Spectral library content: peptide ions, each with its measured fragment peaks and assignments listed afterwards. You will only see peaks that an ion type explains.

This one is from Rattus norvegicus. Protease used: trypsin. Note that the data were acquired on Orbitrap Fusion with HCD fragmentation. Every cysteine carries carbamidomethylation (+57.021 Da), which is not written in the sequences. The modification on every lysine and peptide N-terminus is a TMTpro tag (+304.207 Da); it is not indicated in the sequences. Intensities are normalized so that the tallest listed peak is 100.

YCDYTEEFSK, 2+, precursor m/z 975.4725
m=136.076 i=11 (imm. Y), m=305.214 i=60 (tag ion), m=440.282 i=46 (a(1)), m=451.320 i=57 (y(1)), m=468.278 i=65 (b(1)), m=538.352 i=45 (y(2)), m=600.313 i=8 (a(2)), m=628.308 i=12 (b(2)), m=685.420 i=38 (y(3)), m=743.335 i=100 (b(3)),
m=796.450 i=7 (y(4)-H2O), m=814.461 i=22 (y(4)), m=878.401 i=10 (a(4)), m=906.399 i=31 (b(4)), m=943.504 i=10 (y(5)), m=989.438 i=6 (b(5)-H2O), m=1007.445 i=17 (b(5)), m=1044.551 i=14 (y(6)), m=1108.493 i=8 (a(6)), m=1136.490 i=24 (b(6)),
m=1207.612 i=12 (y(7)), m=1265.531 i=21 (b(7))
Confidence in the match: confident

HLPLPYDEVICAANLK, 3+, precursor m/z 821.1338
m=136.076 i=20 (imm. Y), m=233.129 i=16 (internal PY-CO), m=261.124 i=16 (internal PY), m=305.214 i=27 (tag ion), m=376.150 i=51 (internal PYD), m=414.278 i=19 (a(1)), m=442.273 i=82 (b(1)), m=451.320 i=100 (y(1)), m=504.302 i=23 (b(6)-H2O++), m=505.194 i=41 (internal PYDE),
m=513.311 i=56 (b(6)++), m=527.362 i=15 (a(2)), m=555.358 i=100 (b(2)), m=564.405 i=27 (y(2)), m=570.823 i=12 (b(7)++), m=604.261 i=12 (internal PYDEV), m=635.344 i=15 (b(8)++), m=652.408 i=18 (b(3)), m=678.446 i=18 (y(3)), m=737.499 i=18 (a(4)),
m=765.495 i=80 (b(4))
Confidence in the match: confident